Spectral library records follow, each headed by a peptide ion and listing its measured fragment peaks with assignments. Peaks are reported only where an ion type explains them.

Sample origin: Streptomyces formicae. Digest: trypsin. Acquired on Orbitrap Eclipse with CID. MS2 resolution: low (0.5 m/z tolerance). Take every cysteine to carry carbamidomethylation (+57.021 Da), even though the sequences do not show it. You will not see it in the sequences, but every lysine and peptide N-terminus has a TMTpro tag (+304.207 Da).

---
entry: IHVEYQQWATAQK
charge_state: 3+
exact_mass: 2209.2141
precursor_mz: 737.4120
productMz: [451.3,452.4,473.9,504.8,537.8,561.4,562.4,579.4,580.4,602.0,650.5,651.4,694.9,730.4,751.5,752.6,780.9,783.5,816.4,822.5,880.5,946.5,1008.6,1009.6,1074.6,1136.6,1202.7]
rel: [100,7,5,7,18,8,20,100,11,99,55,8,100,20,72,8,48,6,39,40,81,5,20,6,13,5,11]
assignment: ["y1","y1+i","b5(2+)","y6(2+)","b6(2+)","y2-18","y2-17","y2","y2+i","b7(2+)","y3","y3+i","b8(2+)","b9(2+)","y4","y4+i","b10(2+)","b4","b11(2+)","y5","b12(2+)","b5","y6","y6+i","b6","y7","b7"]
How sure: high

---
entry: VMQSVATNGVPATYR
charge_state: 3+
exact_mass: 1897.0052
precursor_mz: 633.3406
productMz: [338.2,404.3,511.3,596.8,607.4,608.3,646.8,706.4,707.4,750.4,763.4,849.5,850.4,877.4,920.5,921.5,978.5]
rel: [3,4,20,48,100,40,16,5,3,6,12,14,6,7,12,8,6]
assignment: ["y2","b1","b7(2+)","b9(2+)","y5","y5+i","b10(2+)","y6","y6+i","b4","y7","b5","b5+i","y8","b6","b6+i","y9"]
How sure: high